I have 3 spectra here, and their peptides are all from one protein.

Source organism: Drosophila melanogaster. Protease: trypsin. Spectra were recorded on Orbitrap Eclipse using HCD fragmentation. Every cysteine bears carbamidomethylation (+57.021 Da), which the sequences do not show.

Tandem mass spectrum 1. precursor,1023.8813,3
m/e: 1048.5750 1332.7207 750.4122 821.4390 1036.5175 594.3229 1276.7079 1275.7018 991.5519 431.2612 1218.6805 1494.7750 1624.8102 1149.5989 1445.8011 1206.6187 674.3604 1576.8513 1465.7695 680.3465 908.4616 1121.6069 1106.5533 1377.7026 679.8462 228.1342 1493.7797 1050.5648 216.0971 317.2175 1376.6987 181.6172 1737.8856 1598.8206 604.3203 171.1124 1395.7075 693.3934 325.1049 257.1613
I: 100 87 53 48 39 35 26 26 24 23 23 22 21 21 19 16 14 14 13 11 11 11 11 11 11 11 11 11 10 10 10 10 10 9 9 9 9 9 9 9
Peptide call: GRFELAFSQIGTSVMIGGGIGGLAGVYNGLK, 99%
Assigned peaks:
- 171.1124: IG internal
- 216.0971: SQ internal
- 228.1342: IGG internal
- 317.2175: y3
- 431.2612: y4
- 594.3229: y5
- 674.3604: b6
- 693.3934: y6
- 750.4122: y7
- 821.4390: b7
- 908.4616: b8
- 991.5519: y10
- 1036.5175: b9
- 1048.5750: y11
- 1121.6069: a10
- 1149.5989: b10
- 1206.6187: b11
- 1218.6805: y13
- 1275.7018: y14
- 1276.7079: y14 13C
- 1332.7207: y15
- 1376.6987: b13-H2O
- 1377.7026: b13-H2O 13C
- 1445.8011: y16
- 1465.7695: a14
- 1493.7797: b14
- 1576.8513: y17
- 1624.8102: b15
- 1737.8856: b16

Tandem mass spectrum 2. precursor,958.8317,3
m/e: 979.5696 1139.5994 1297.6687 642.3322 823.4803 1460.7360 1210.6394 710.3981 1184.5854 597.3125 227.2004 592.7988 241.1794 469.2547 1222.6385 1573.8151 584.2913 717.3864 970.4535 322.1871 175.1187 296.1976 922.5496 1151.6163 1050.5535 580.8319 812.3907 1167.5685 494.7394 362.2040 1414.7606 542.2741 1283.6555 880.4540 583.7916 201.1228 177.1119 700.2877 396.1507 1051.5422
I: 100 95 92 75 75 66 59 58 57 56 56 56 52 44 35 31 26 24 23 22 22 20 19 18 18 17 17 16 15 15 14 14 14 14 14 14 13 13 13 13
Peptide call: QGSGTANTLGTLTVLYSACGVLLQFFR, 99%
Assigned peaks:
- 175.1187: y1
- 322.1871: y2
- 469.2547: y3
- 597.3125: y4
- 700.2877: b8-NH3
- 710.3981: y5
- 812.3907: b9-H2O
- 823.4803: y6
- 922.5496: y7
- 970.4535: b11-H2O
- 979.5696: y8
- 1139.5994: y9
- 1184.5854: b13-H2O
- 1210.6394: y10
- 1283.6555: b14-H2O
- 1297.6687: y11
- 1414.7606: b15
- 1460.7360: y12
- 1573.8151: y13
Likely co-fragmented peptide: LSLLSASQLGQIINTIATGLYGNAINTK, 3+, precursor 958.87. Ions: b2 201.1228, y3 362.2040, y7 717.3864, y8 880.4540, y10 1050.5535, y12 1222.6385

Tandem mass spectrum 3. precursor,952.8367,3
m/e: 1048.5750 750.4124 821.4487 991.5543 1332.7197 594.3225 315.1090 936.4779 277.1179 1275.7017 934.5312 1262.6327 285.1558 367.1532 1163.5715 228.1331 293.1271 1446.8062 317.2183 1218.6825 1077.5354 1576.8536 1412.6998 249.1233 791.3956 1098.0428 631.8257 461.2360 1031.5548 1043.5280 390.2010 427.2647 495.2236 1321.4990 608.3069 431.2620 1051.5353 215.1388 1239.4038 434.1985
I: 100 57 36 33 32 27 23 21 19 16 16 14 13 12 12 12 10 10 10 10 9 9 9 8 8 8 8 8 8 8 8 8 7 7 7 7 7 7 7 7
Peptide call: FELAFSQIGTSVMIGGGIGGLAGVYNGLK, 99%
Assigned peaks:
- 228.1331: IGG internal
- 249.1233: a2
- 277.1179: b2
- 285.1558: NGL internal
- 317.2183: y3
- 390.2010: b3
- 431.2620: y4
- 461.2360: b4
- 594.3225: y5
- 608.3069: b5
- 750.4124: y7
- 821.4487: y8
- 934.5312: y9
- 936.4779: b8
- 991.5543: y10
- 1031.5548: y11-NH3
- 1048.5750: y11
- 1163.5715: b11-H2O
- 1218.6825: y13
- 1262.6327: b12-H2O
- 1275.7017: y14
- 1332.7197: y15
- 1576.8536: y17

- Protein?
  SD19278p (Tim23, Q8MRW1).

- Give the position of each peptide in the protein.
  GRFELAFSQIGTSVMIGGGIGGLAGVYNGLK (67-97), FELAFSQIGTSVMIGGGIGGLAGVYNGLK (69-97), QGSGTANTLGTLTVLYSACGVLLQFFR (120-146).

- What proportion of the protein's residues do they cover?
  58 of its 206 residues (28%).